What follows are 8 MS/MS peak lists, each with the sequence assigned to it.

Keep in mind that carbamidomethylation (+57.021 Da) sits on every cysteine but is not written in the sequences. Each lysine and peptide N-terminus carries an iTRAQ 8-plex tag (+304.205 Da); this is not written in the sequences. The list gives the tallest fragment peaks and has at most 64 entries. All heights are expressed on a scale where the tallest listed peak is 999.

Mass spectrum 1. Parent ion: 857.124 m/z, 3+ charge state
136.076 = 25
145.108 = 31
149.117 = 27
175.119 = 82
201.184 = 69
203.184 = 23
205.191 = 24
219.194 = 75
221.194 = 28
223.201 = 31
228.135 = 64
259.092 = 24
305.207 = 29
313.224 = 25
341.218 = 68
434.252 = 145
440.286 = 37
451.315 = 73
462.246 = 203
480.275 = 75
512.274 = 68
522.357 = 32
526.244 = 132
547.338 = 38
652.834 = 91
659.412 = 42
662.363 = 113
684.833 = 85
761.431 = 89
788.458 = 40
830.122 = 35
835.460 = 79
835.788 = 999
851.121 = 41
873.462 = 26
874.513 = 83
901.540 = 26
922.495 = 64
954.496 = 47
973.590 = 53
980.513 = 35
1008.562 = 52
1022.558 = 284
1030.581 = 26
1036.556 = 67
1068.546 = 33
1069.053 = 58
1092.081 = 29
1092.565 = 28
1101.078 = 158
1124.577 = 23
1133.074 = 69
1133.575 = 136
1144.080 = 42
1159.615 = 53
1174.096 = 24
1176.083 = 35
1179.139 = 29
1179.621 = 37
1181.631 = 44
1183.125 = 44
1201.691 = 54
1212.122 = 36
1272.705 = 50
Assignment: ELDVLVLDETDRLLDM(+15.99)GFR
Posterior probability: 99%
Modifications: oxidation on M16
Share of listed intensity explained: 61%
Bond coverage: 11 of 18
Protein match: ATP-dependent RNA helicase (PTTT1_LOCUS31719, A0A8J9X6I7)
Position in protein: 140-158
Marked peaks:
136.076 = 25 (?)
145.108 = 31 (?)
149.117 = 27 (?)
175.119 = 82 (y1)
201.184 = 69 (?)
203.184 = 23 (?)
205.191 = 24 (?)
219.194 = 75 (?)
221.194 = 28 (?)
223.201 = 31 (?)
228.135 = 64 (?)
259.092 = 24 (?)
305.207 = 29 (?)
313.224 = 25 (?)
341.218 = 68 (?)
434.252 = 145 (b1)
440.286 = 37 (?)
451.315 = 73 (?)
462.246 = 203 (y4-CH4SO)
480.275 = 75 (y8-CH4SO^2)
512.274 = 68 (y8^2)
522.357 = 32 (?)
526.244 = 132 (y4)
547.338 = 38 (b2)
652.834 = 91 (y11-CH4SO^2)
659.412 = 42 (?)
662.363 = 113 (b3)
684.833 = 85 (y11^2)
761.431 = 89 (b4)
788.458 = 40 (?)
830.122 = 35 (?)
835.460 = 79 (?)
835.788 = 999 (precursor-CH4SO^3)
851.121 = 41 (precursor-H2O^3)
873.462 = 26 (?)
874.513 = 83 (b5)
901.540 = 26 (?)
922.495 = 64 (y16-CH4SO^2)
954.496 = 47 (y16^2)
973.590 = 53 (b6)
980.513 = 35 (?)
1008.562 = 52 (?)
1022.558 = 284 (b15^2)
1030.581 = 26 (?)
1036.556 = 67 (y18-CH4SO^2)
1068.546 = 33 (y18^2)
1069.053 = 58 (y18^2 M+1)
1092.081 = 29 (?)
1092.565 = 28 (?)
1101.078 = 158 (?)
1124.577 = 23 (b17^2)
1133.074 = 69 (?)
1133.575 = 136 (?)
1144.080 = 42 (?)
1159.615 = 53 (?)
1174.096 = 24 (?)
1176.083 = 35 (?)
1179.139 = 29 (?)
1179.621 = 37 (?)
1181.631 = 44 (?)
1183.125 = 44 (?)
1201.691 = 54 (b8)
1212.122 = 36 (?)
1272.705 = 50 (?)

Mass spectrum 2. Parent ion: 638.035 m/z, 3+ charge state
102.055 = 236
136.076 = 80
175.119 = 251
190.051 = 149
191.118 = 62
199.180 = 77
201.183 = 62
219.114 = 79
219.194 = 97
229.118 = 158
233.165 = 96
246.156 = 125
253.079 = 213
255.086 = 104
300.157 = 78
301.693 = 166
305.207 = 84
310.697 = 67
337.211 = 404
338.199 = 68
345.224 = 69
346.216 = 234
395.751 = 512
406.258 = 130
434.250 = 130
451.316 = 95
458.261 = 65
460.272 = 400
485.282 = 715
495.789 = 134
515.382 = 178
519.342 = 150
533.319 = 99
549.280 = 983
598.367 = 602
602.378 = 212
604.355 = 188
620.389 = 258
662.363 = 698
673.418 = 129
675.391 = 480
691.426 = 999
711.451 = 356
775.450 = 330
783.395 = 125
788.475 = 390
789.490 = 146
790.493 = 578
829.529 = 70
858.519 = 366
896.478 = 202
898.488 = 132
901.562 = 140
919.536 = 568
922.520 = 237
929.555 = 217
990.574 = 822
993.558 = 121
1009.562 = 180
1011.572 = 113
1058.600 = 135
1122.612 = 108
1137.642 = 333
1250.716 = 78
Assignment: TLTAVEAFLLGM(+15.99)VAR
Posterior probability: 99%
Modifications: oxidation on M12
Share of listed intensity explained: 64%
Bond coverage: 13 of 14
Protein match: Mitochondrial carrier (PTTT1_LOCUS34699, A0A8J9T0Q0)
Position in protein: 214-228
Marked peaks:
102.055 = 236 (imm(E))
136.076 = 80 (?)
175.119 = 251 (y1)
190.051 = 149 (?)
191.118 = 62 (int(AF-CO))
199.180 = 77 (?)
201.183 = 62 (?)
219.114 = 79 (int(AF))
219.194 = 97 (?)
229.118 = 158 (int(VE))
233.165 = 96 (?)
246.156 = 125 (y2)
253.079 = 213 (?)
255.086 = 104 (?)
300.157 = 78 (int(AVE))
301.693 = 166 (?)
305.207 = 84 (?)
310.697 = 67 (?)
337.211 = 404 (?)
338.199 = 68 (?)
345.224 = 69 (y3)
346.216 = 234 (?)
395.751 = 512 (?)
406.258 = 130 (b1)
434.250 = 130 (?)
451.316 = 95 (?)
458.261 = 65 (?)
460.272 = 400 (?)
485.282 = 715 (y5-CH4SO)
495.789 = 134 (?)
515.382 = 178 (?)
519.342 = 150 (b2)
533.319 = 99 (?)
549.280 = 983 (y5)
598.367 = 602 (y6-CH4SO)
602.378 = 212 (b3-H2O)
604.355 = 188 (?)
620.389 = 258 (b3)
662.363 = 698 (y6)
673.418 = 129 (b4-H2O)
675.391 = 480 (?)
691.426 = 999 (b4)
711.451 = 356 (y7-CH4SO)
775.450 = 330 (y7)
783.395 = 125 (?)
788.475 = 390 (?)
789.490 = 146 (?)
790.493 = 578 (b5)
829.529 = 70 (?)
858.519 = 366 (y8-CH4SO)
896.478 = 202 (?)
898.488 = 132 (?)
901.562 = 140 (?)
919.536 = 568 (b6)
922.520 = 237 (y8)
929.555 = 217 (y9-CH4SO)
990.574 = 822 (b7)
993.558 = 121 (y9)
1009.562 = 180 (?)
1011.572 = 113 (?)
1058.600 = 135 (y10-CH4SO)
1122.612 = 108 (?)
1137.642 = 333 (b8)
1250.716 = 78 (b9)

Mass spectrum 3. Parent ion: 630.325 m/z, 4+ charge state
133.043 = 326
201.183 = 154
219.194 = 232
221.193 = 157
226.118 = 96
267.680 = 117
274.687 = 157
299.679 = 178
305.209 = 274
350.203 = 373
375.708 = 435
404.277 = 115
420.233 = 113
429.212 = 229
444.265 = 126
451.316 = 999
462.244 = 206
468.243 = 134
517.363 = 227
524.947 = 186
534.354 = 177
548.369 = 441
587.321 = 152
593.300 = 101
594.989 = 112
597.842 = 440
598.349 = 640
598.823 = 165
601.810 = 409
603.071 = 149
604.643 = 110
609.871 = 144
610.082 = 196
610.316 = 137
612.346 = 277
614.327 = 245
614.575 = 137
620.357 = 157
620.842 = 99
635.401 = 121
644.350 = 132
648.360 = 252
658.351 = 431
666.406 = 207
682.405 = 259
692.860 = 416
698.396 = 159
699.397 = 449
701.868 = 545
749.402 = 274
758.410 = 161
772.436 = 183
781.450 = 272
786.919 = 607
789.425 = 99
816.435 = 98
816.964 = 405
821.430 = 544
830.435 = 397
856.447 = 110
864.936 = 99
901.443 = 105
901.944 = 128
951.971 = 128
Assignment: DLALNHSM(+15.99)ISLGSCTM(+15.99)K
Posterior probability: 99%
Modifications: oxidation on M8 and oxidation on M16
Share of listed intensity explained: 53%
Bond coverage: 10 of 16
Protein match: Glycine cleavage system P protein (GDCP, B7G5Z8)
Position in protein: 526-542
Marked peaks:
133.043 = 326 (imm(C(cam)))
201.183 = 154 (?)
219.194 = 232 (?)
221.193 = 157 (?)
226.118 = 96 (?)
267.680 = 117 (y2-CH4SO^2)
274.687 = 157 (?)
299.679 = 178 (y2^2)
305.209 = 274 (tag ion)
350.203 = 373 (y3^2)
375.708 = 435 (?)
404.277 = 115 (?)
420.233 = 113 (b1)
429.212 = 229 (?)
444.265 = 126 (?)
451.316 = 999 (y1)
462.244 = 206 (?)
468.243 = 134 (?)
517.363 = 227 (?)
524.947 = 186 (?)
534.354 = 177 (y2-CH4SO)
548.369 = 441 (?)
587.321 = 152 (?)
593.300 = 101 (b8-NH3^2)
594.989 = 112 (?)
597.842 = 440 (?)
598.349 = 640 (y2)
598.823 = 165 (?)
601.810 = 409 (b8^2)
603.071 = 149 (?)
604.643 = 110 (?)
609.871 = 144 (?)
610.082 = 196 (?)
610.316 = 137 (?)
612.346 = 277 (?)
614.327 = 245 (precursor-CH4SO^4)
614.575 = 137 (precursor-CH4SO^4 M+1)
620.357 = 157 (?)
620.842 = 99 (?)
635.401 = 121 (y3-CH4SO)
644.350 = 132 (?)
648.360 = 252 (?)
658.351 = 431 (b9^2)
666.406 = 207 (?)
682.405 = 259 (?)
692.860 = 416 (b10-H2O^2)
698.396 = 159 (?)
699.397 = 449 (y3)
701.868 = 545 (b10^2)
749.402 = 274 (b11-H2O^2)
758.410 = 161 (b11^2)
772.436 = 183 (?)
781.450 = 272 (?)
786.919 = 607 (b12^2)
789.425 = 99 (?)
816.435 = 98 (?)
816.964 = 405 (?)
821.430 = 544 (b13-H2O^2)
830.435 = 397 (b13^2)
856.447 = 110 (?)
864.936 = 99 (?)
901.443 = 105 (?)
901.944 = 128 (b14-NH3^2)
951.971 = 128 (b15-H2O^2)

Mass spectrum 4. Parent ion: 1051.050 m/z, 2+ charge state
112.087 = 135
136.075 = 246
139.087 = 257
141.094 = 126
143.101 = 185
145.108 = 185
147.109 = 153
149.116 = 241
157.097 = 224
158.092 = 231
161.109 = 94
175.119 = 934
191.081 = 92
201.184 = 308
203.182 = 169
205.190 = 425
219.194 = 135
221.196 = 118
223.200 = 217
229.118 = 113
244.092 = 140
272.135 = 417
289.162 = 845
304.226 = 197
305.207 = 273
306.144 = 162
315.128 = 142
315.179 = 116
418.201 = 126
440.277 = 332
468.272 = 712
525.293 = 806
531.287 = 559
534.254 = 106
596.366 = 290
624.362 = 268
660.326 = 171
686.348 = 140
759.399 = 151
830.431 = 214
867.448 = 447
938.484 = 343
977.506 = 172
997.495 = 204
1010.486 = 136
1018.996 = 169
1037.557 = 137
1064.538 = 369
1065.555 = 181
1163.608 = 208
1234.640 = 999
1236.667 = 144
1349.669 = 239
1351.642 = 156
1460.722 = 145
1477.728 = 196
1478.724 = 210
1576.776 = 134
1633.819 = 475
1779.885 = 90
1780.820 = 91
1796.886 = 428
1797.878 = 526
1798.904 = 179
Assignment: YGVQDAVSFAVEIENR
Posterior probability: 99%
Modifications: only the fixed ones
Share of listed intensity explained: 66%
Bond coverage: 15 of 15
Protein match: Pyridine nucleotide-disulfide oxidoreductase domain-containing protein 1 (PTTT1_LOCUS9729, A0A8J9TG59)
Position in protein: 693-708
Marked peaks:
112.087 = 135 (imm(R-NH3))
136.075 = 246 (imm(Y))
139.087 = 257 (?)
141.094 = 126 (?)
143.101 = 185 (?)
145.108 = 185 (?)
147.109 = 153 (?)
149.116 = 241 (?)
157.097 = 224 (int(GV))
158.092 = 231 (y1-NH3)
161.109 = 94 (?)
175.119 = 934 (y1)
191.081 = 92 (?)
201.184 = 308 (?)
203.182 = 169 (?)
205.190 = 425 (?)
219.194 = 135 (?)
221.196 = 118 (?)
223.200 = 217 (?)
229.118 = 113 (int(VE))
244.092 = 140 (int(QD))
272.135 = 417 (y2-NH3)
289.162 = 845 (y2)
304.226 = 197 (?)
305.207 = 273 (?)
306.144 = 162 (int(SFA))
315.128 = 142 (int(QDA))
315.179 = 116 (?)
418.201 = 126 (y3)
440.277 = 332 (a1)
468.272 = 712 (b1)
525.293 = 806 (b2)
531.287 = 559 (y4)
534.254 = 106 (?)
596.366 = 290 (a3)
624.362 = 268 (b3)
660.326 = 171 (y5)
686.348 = 140 (?)
759.399 = 151 (y6)
830.431 = 214 (y7)
867.448 = 447 (b5)
938.484 = 343 (b6)
977.506 = 172 (y8)
997.495 = 204 (?)
1010.486 = 136 (?)
1018.996 = 169 (?)
1037.557 = 137 (b7)
1064.538 = 369 (y9)
1065.555 = 181 (?)
1163.608 = 208 (y10)
1234.640 = 999 (y11)
1236.667 = 144 (?)
1349.669 = 239 (y12)
1351.642 = 156 (?)
1460.722 = 145 (y13-NH3)
1477.728 = 196 (y13)
1478.724 = 210 (y13 M+1)
1576.776 = 134 (y14)
1633.819 = 475 (y15)
1779.885 = 90 (?)
1780.820 = 91 (?)
1796.886 = 428 (?)
1797.878 = 526 (?)
1798.904 = 179 (?)

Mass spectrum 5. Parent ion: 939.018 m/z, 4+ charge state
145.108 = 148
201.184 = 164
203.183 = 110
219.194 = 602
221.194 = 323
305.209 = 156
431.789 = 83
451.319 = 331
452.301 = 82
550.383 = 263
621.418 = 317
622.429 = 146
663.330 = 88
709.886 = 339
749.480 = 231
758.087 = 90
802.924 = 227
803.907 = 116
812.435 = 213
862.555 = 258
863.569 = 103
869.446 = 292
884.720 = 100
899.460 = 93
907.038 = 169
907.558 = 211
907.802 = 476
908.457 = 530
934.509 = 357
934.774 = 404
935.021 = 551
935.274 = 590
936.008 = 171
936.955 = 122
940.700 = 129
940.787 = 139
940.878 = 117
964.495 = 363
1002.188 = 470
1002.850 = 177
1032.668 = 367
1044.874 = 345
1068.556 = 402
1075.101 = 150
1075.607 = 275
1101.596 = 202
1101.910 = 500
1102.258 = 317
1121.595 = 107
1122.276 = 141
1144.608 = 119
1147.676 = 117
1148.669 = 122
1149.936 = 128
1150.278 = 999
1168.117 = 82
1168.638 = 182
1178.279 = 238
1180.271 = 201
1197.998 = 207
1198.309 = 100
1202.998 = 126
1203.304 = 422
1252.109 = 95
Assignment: STSFSKGDADFSKYGDDGILQAVK
Posterior probability: 90%
Modifications: only the fixed ones
Share of listed intensity explained: 48%
Bond coverage: 9 of 23
Protein match: Iron starvation induced protein (ISIP2A, B7FYL2)
Position in protein: 233-256
Marked peaks:
145.108 = 148 (?)
201.184 = 164 (?)
203.183 = 110 (?)
219.194 = 602 (?)
221.194 = 323 (?)
305.209 = 156 (tag ion)
431.789 = 83 (y5^2)
451.319 = 331 (y1)
452.301 = 82 (?)
550.383 = 263 (y2)
621.418 = 317 (y3)
622.429 = 146 (?)
663.330 = 88 (?)
709.886 = 339 (b8^2)
749.480 = 231 (y4)
758.087 = 90 (?)
802.924 = 227 (b10^2)
803.907 = 116 (?)
812.435 = 213 (?)
862.555 = 258 (y5)
863.569 = 103 (?)
869.446 = 292 (b16^3)
884.720 = 100 (?)
899.460 = 93 (?)
907.038 = 169 (?)
907.558 = 211 (?)
907.802 = 476 (b17^3)
908.457 = 530 (?)
934.509 = 357 (precursor-H2O^4)
934.774 = 404 (precursor-NH3^4)
935.021 = 551 (precursor-NH3^4 M+1)
935.274 = 590 (precursor-NH3^4 M+2)
936.008 = 171 (?)
936.955 = 122 (?)
940.700 = 129 (?)
940.787 = 139 (?)
940.878 = 117 (?)
964.495 = 363 (b19^3)
1002.188 = 470 (b20^3)
1002.850 = 177 (?)
1032.668 = 367 (y7)
1044.874 = 345 (b21^3)
1068.556 = 402 (b22^3)
1075.101 = 150 (y14^2)
1075.607 = 275 (y14^2 M+1)
1101.596 = 202 (b23^3)
1101.910 = 500 (?)
1102.258 = 317 (?)
1121.595 = 107 (?)
1122.276 = 141 (?)
1144.608 = 119 (?)
1147.676 = 117 (y8)
1148.669 = 122 (?)
1149.936 = 128 (?)
1150.278 = 999 (?)
1168.117 = 82 (?)
1168.638 = 182 (?)
1178.279 = 238 (?)
1180.271 = 201 (?)
1197.998 = 207 (?)
1198.309 = 100 (?)
1202.998 = 126 (?)
1203.304 = 422 (?)
1252.109 = 95 (?)

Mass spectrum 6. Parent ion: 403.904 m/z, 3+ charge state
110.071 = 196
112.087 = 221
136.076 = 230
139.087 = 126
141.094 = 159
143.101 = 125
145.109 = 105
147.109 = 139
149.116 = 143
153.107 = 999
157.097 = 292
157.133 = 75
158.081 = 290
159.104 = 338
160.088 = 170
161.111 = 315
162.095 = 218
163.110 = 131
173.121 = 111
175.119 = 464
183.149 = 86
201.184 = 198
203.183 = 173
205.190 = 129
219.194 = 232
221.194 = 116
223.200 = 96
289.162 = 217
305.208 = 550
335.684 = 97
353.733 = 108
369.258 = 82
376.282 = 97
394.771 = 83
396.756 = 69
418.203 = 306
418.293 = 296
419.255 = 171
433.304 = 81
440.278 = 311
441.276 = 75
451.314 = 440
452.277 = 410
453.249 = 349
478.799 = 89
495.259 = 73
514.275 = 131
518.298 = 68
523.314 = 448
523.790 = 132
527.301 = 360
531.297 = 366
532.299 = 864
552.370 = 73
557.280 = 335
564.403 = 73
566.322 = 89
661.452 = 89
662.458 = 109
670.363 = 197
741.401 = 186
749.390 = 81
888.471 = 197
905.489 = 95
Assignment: FAIREGGR
Posterior probability: 99%
Modifications: only the fixed ones
Share of listed intensity explained: 22%
Bond coverage: 5 of 7
Protein match: Elongation factor Tu, chloroplastic (tufA, A0T0K6)
Position in protein: 390-397
Marked peaks:
110.071 = 196 (?)
112.087 = 221 (imm(R-NH3))
136.076 = 230 (?)
139.087 = 126 (?)
141.094 = 159 (?)
143.101 = 125 (?)
145.109 = 105 (?)
147.109 = 139 (?)
149.116 = 143 (?)
153.107 = 999 (?)
157.097 = 292 (?)
157.133 = 75 (?)
158.081 = 290 (?)
159.104 = 338 (?)
160.088 = 170 (?)
161.111 = 315 (?)
162.095 = 218 (?)
163.110 = 131 (?)
173.121 = 111 (?)
175.119 = 464 (y1)
183.149 = 86 (?)
201.184 = 198 (?)
203.183 = 173 (?)
205.190 = 129 (?)
219.194 = 232 (?)
221.194 = 116 (?)
223.200 = 96 (?)
289.162 = 217 (y3)
305.208 = 550 (?)
335.684 = 97 (y6-NH3^2)
353.733 = 108 (?)
369.258 = 82 (?)
376.282 = 97 (?)
394.771 = 83 (?)
396.756 = 69 (b4^2)
418.203 = 306 (y4)
418.293 = 296 (?)
419.255 = 171 (?)
433.304 = 81 (?)
440.278 = 311 (?)
441.276 = 75 (?)
451.314 = 440 (?)
452.277 = 410 (b1)
453.249 = 349 (?)
478.799 = 89 (?)
495.259 = 73 (?)
514.275 = 131 (?)
518.298 = 68 (b7^2)
523.314 = 448 (b2)
523.790 = 132 (?)
527.301 = 360 (?)
531.297 = 366 (?)
532.299 = 864 (?)
552.370 = 73 (?)
557.280 = 335 (y5-NH3)
564.403 = 73 (?)
566.322 = 89 (?)
661.452 = 89 (?)
662.458 = 109 (?)
670.363 = 197 (y6-NH3)
741.401 = 186 (y7-NH3)
749.390 = 81 (?)
888.471 = 197 (?)
905.489 = 95 (?)

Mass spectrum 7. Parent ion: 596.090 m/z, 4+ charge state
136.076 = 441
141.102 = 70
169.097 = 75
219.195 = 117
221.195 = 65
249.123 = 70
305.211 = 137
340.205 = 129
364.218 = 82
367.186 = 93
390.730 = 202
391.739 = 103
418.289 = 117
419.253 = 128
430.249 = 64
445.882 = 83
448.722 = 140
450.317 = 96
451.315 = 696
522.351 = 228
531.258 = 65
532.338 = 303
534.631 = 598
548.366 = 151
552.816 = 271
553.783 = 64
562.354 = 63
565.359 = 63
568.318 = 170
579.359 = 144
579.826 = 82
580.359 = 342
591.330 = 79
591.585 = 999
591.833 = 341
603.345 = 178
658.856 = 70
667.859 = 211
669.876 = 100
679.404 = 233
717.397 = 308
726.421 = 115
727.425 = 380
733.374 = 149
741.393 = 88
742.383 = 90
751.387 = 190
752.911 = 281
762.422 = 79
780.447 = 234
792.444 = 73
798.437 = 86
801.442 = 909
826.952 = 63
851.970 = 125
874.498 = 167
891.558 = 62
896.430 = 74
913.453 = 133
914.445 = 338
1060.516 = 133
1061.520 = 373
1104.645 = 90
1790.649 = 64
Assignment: NLFTPAVETPAEKAER
Posterior probability: 99%
Modifications: only the fixed ones
Share of listed intensity explained: 48%
Bond coverage: 9 of 15
Protein match: Cathepsin propeptide inhibitor domain-containing protein (PTTT1_LOCUS478, A0A8J9SWT6)
Position in protein: 132-147
Marked peaks:
136.076 = 441 (?)
141.102 = 70 (int(PA-CO))
169.097 = 75 (int(PA))
219.195 = 117 (?)
221.195 = 65 (?)
249.123 = 70 (int(FT))
305.211 = 137 (tag ion)
340.205 = 129 (?)
364.218 = 82 (?)
367.186 = 93 (?)
390.730 = 202 (?)
391.739 = 103 (?)
418.289 = 117 (?)
419.253 = 128 (b1)
430.249 = 64 (?)
445.882 = 83 (?)
448.722 = 140 (?)
450.317 = 96 (?)
451.315 = 696 (?)
522.351 = 228 (?)
531.258 = 65 (?)
532.338 = 303 (b2)
534.631 = 598 (y12^3)
548.366 = 151 (?)
552.816 = 271 (y7^2)
553.783 = 64 (?)
562.354 = 63 (?)
565.359 = 63 (?)
568.318 = 170 (y13^3)
579.359 = 144 (?)
579.826 = 82 (?)
580.359 = 342 (?)
591.330 = 79 (?)
591.585 = 999 (precursor-H2O^4)
591.833 = 341 (precursor-NH3^4)
603.345 = 178 (y8^2)
658.856 = 70 (y9-H2O^2)
667.859 = 211 (y9^2)
669.876 = 100 (?)
679.404 = 233 (b3)
717.397 = 308 (y10^2)
726.421 = 115 (?)
727.425 = 380 (?)
733.374 = 149 (?)
741.393 = 88 (?)
742.383 = 90 (?)
751.387 = 190 (?)
752.911 = 281 (y11^2)
762.422 = 79 (?)
780.447 = 234 (b4)
792.444 = 73 (y12-H2O^2)
798.437 = 86 (?)
801.442 = 909 (y12^2)
826.952 = 63 (?)
851.970 = 125 (y13^2)
874.498 = 167 (?)
891.558 = 62 (?)
896.430 = 74 (?)
913.453 = 133 (?)
914.445 = 338 (?)
1060.516 = 133 (?)
1061.520 = 373 (?)
1104.645 = 90 (y7)
1790.649 = 64 (?)

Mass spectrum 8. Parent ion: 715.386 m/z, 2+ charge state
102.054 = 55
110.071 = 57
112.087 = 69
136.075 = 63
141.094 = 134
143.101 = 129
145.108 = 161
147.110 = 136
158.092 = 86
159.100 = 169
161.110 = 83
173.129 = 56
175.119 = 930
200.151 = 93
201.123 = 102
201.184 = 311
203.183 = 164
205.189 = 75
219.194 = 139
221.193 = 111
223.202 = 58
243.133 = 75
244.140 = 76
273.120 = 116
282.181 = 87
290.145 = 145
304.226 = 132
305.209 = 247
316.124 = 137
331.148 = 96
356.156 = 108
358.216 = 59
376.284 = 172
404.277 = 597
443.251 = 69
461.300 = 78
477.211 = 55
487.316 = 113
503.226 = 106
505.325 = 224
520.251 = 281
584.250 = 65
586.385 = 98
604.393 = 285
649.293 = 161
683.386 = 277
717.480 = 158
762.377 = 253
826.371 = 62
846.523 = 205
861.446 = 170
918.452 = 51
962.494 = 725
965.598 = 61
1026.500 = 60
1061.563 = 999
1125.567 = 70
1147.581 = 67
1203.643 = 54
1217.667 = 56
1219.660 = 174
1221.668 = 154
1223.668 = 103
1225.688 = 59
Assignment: VTVIEFM(+15.99)DR
Posterior probability: 99%
Modifications: oxidation on M7
Share of listed intensity explained: 51%
Bond coverage: 7 of 8
Protein match: Dihydrolipoyl dehydrogenase (DLDH, B7FVM3)
Position in protein: 233-241
Marked peaks:
102.054 = 55 (imm(E))
110.071 = 57 (?)
112.087 = 69 (imm(R-NH3))
136.075 = 63 (?)
141.094 = 134 (?)
143.101 = 129 (?)
145.108 = 161 (?)
147.110 = 136 (?)
158.092 = 86 (y1-NH3)
159.100 = 169 (?)
161.110 = 83 (?)
173.129 = 56 (?)
175.119 = 930 (y1)
200.151 = 93 (?)
201.123 = 102 (?)
201.184 = 311 (?)
203.183 = 164 (?)
205.189 = 75 (?)
219.194 = 139 (?)
221.193 = 111 (?)
223.202 = 58 (?)
243.133 = 75 (?)
244.140 = 76 (?)
273.120 = 116 (y2-NH3)
282.181 = 87 (?)
290.145 = 145 (y2)
304.226 = 132 (?)
305.209 = 247 (?)
316.124 = 137 (?)
331.148 = 96 (?)
356.156 = 108 (?)
358.216 = 59 (?)
376.284 = 172 (a1)
404.277 = 597 (b1)
443.251 = 69 (int(TVIE))
461.300 = 78 (?)
477.211 = 55 (?)
487.316 = 113 (b2-H2O)
503.226 = 106 (?)
505.325 = 224 (b2)
520.251 = 281 (y4-CH4SO)
584.250 = 65 (y4)
586.385 = 98 (b3-H2O)
604.393 = 285 (b3)
649.293 = 161 (y5-CH4SO)
683.386 = 277 (precursor-CH4SO^2)
717.480 = 158 (b4)
762.377 = 253 (y6-CH4SO)
826.371 = 62 (y6)
846.523 = 205 (b5)
861.446 = 170 (y7-CH4SO)
918.452 = 51 (?)
962.494 = 725 (y8-CH4SO)
965.598 = 61 (?)
1026.500 = 60 (y8)
1061.563 = 999 (?)
1125.567 = 70 (?)
1147.581 = 67 (?)
1203.643 = 54 (?)
1217.667 = 56 (?)
1219.660 = 174 (?)
1221.668 = 154 (?)
1223.668 = 103 (?)
1225.688 = 59 (?)

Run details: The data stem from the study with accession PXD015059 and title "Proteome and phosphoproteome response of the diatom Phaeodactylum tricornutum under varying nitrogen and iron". The sample was taken from Phaeodactylum tricornutum. Peptides were produced with trypsin as the protease. Acquired on LTQ Orbitrap Velos.